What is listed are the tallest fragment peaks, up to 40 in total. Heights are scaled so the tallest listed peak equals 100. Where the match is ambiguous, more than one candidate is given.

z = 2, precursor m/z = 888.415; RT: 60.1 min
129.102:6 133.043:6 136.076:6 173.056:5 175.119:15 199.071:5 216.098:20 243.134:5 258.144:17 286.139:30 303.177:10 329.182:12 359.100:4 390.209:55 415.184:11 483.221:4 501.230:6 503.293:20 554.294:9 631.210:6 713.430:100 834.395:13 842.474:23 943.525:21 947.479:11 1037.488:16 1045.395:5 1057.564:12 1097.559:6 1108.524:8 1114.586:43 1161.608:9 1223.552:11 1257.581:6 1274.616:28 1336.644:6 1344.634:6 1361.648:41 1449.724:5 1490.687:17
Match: DGIESC[Carbamidomethyl]GNTEPLLSQR, 99%
Modified residues: carbamidomethylation on C6
Share of listed intensity explained: 79%
Bond coverage: 13 of 15
Precursor neutral mass: 1774.815 Da
Stretches of unproven order: D1-G2, P11-L12
Explained peaks: 175.119 = y1, 303.177 = y2, 390.209 = y3, 503.293 = y4, 713.430 = y6, 842.474 = y7, 943.525 = y8, 1057.564 = y9, 1114.586 = y10, 1274.616 = y11, 1361.648 = y12, 1490.687 = y13, 173.056 = b2, 286.139 = b3, 415.184 = b4, 1097.559 = y10-NH3, 1257.581 = y11-NH3, 1045.395 = b10-H2O, 258.144 = a3, 216.098 = int NT, 243.134 = int IE, 329.182 = int LSQ, 133.043 = imm. C(cam)

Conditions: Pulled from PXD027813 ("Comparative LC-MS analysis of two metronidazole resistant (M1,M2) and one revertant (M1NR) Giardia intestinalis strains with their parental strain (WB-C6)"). Organism: Giardia lamblia ATCC 50803. The digest was prepared with trypsin. The fragmentation method was HCD, and the measurements were made on Q Exactive Plus.